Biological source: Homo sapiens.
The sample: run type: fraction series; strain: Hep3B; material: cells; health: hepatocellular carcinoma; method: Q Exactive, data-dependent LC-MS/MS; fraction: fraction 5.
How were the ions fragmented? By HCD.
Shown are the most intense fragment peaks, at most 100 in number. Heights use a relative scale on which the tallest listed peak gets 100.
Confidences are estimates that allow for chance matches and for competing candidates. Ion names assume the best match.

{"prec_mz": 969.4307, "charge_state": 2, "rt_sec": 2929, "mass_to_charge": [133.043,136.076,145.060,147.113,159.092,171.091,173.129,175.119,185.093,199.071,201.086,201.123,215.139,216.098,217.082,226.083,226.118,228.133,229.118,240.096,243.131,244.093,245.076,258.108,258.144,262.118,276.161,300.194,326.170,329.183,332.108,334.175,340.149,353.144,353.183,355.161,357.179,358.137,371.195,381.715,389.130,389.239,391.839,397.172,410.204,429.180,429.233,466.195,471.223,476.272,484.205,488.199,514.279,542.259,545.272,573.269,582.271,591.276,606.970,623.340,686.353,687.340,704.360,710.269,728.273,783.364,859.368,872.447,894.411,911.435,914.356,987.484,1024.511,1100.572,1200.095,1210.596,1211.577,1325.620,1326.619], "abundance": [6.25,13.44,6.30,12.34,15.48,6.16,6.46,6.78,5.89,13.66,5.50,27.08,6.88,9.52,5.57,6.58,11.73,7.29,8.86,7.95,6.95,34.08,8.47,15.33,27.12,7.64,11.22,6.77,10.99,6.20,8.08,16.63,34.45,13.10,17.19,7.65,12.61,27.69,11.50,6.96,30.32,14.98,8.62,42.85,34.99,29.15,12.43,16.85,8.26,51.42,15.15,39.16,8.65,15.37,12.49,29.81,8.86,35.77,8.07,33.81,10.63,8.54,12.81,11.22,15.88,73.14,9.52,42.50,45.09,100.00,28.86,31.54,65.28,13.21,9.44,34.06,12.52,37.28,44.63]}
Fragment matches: y1 +K 147.113; y3 +IE 389.239; y4 +S 476.272; y5 +F 623.340; y6 +C[+57.0215] 783.364; y7 +Q 911.435; y8 +I 1024.511; y9 +W 1210.596; y10 +D 1325.620; b3 +[-17.0265]-QEV 340.149; b4 +G 397.172; b5 +S 484.205; b7 +ED 728.273; b8 +W 914.356; y2-H2O 258.144; y7-NH3 894.411; b5-H2O 466.195; b7-H2O 710.269; internal GS 145.060; internal SI-CO 173.129; internal SE-H2O 199.071; internal SI 201.123; internal IE-CO 215.139; internal SE 217.082; internal EV 229.118; internal IE 243.131; internal ED 245.076; internal SED 332.108; internal GSED 389.130; imm C(cam) 133.043; imm W 159.092; y10 isotope 1326.619
Assignment: [-17.0265]-QEVGSEDWIQC[+57.0215]FSIEK, 0.99
Calculated mass: 1936.8513 Da | Precursor error: -2.3 ppm | Bond coverage: 12 of 15 | Protein match: Obscurin-like protein 1 (OBSL1, O75147) | Species: Homo sapiens | Neutral mass: 1936.847 Da | Stretches of unproven order: Q1-V3, I14-E15